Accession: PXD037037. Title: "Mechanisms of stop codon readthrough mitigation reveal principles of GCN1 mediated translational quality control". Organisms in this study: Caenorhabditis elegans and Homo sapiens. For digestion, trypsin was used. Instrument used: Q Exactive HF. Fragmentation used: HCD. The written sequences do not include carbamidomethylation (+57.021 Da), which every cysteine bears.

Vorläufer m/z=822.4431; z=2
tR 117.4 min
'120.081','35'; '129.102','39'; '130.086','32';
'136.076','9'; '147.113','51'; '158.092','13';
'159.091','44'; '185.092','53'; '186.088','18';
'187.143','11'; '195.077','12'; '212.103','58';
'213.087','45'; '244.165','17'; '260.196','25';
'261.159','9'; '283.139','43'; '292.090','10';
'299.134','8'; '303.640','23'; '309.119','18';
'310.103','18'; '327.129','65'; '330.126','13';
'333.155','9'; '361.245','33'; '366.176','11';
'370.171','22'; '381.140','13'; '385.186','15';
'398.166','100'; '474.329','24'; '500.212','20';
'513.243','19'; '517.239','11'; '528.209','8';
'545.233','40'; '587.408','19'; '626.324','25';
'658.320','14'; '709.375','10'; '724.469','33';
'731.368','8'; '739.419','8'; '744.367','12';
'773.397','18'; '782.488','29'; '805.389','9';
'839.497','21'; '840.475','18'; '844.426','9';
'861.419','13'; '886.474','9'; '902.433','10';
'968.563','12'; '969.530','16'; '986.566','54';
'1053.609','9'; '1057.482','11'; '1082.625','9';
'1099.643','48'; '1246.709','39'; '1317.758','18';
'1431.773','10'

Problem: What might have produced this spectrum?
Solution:
- DPNAFLFDHLLTLK - confident, 99%

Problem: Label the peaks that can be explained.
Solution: 398.166 b4; 327.129 b3; 212.103 internal-PN; 986.566 y8; 185.092 a2; 147.113 y1; 1099.643 y9; 213.087 b2; 283.139 internal-PNA; 545.233 b5; 1246.709 y10; 129.102 y1-H2O; 120.081 immonium F; 724.469 y6; 361.245 y3; 130.086 y1-NH3; 260.196 y2; 474.329 y4; 370.171 a4; 839.497 y7; 513.243 internal-LFDH; 587.408 y5; 310.103 b3-NH3; 1317.758 y11; 309.119 b3-H2O; 186.088 internal-NA; 969.530 y8-NH3; 658.320 b6; 158.092 internal-NA-CO; 381.140 b4-NH3; 968.563 y8-H2O; 195.077 b2-H2O; 517.239 a5; 366.176 internal-DHL; 1057.482 b9; 1082.625 y9-NH3; 333.155 internal-NAF; 261.159 internal-FL; 805.389 b7; 299.134 a3; 528.209 b5-NH3

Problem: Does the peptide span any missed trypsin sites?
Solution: No, none.